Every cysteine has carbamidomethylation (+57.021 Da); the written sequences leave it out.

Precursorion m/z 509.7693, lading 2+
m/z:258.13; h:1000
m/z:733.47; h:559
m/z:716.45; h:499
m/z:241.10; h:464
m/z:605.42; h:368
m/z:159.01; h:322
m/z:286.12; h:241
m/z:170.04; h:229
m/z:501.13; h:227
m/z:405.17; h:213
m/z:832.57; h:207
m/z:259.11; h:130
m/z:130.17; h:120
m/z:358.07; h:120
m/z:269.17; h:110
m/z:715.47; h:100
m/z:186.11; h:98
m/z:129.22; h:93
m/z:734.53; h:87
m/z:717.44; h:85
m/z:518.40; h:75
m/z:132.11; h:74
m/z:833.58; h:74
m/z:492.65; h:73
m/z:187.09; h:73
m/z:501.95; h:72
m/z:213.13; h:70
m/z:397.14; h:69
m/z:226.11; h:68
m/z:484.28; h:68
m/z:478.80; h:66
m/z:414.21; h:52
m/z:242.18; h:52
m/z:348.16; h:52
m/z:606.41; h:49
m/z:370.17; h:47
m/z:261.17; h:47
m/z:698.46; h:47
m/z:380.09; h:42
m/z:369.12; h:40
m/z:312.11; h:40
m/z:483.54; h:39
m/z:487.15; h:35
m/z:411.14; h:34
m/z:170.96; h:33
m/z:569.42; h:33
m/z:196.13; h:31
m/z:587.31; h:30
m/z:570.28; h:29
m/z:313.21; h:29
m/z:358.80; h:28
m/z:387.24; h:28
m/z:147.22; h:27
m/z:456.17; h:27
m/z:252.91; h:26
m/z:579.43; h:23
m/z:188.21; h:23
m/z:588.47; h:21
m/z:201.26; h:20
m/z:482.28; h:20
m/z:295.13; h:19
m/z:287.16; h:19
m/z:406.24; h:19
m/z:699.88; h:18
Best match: WVQSLGSNK 0.99
Mass error: -0.3 ppm
Intensity explained: 61%
Cleavages seen: 7 of 8
Observed mass: 1017.524 Da
Stretches of unproven order: G6-S7
Fragment annotation: 129.22 y1-H2O, 130.17 y1-NH3, 147.22 y1, 258.13 a2, 261.17 y2, 269.17 b2-NH3, 286.12 b2, 387.24 y4-H2O, 405.17 y4, 406.24 y4 M+1, 414.21 b3, 484.28 b4-NH3, 501.13 precursor-H2O^2, 518.40 y5, 587.31 y6-H2O, 605.42 y6, 606.41 y6 M+1, 715.47 y7-H2O, 716.45 y7-NH3, 717.44 y7-NH3 M+1, 733.47 y7, 734.53 y7 M+1, 832.57 y8, 833.58 y8 M+1

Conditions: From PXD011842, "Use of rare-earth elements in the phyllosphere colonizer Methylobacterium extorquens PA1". Biological source: Methylorubrum extorquens PA1. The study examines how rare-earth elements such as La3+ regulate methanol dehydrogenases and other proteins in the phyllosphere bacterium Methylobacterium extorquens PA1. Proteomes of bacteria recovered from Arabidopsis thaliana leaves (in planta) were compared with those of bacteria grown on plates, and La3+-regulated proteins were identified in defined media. Experimental condition: strain: PA1; material: bacterial cells. Digested with trypsin. MS2 spectra: HCD, acquired on Orbitrap Fusion. Fragment m/z values are accurate only to about 0.5.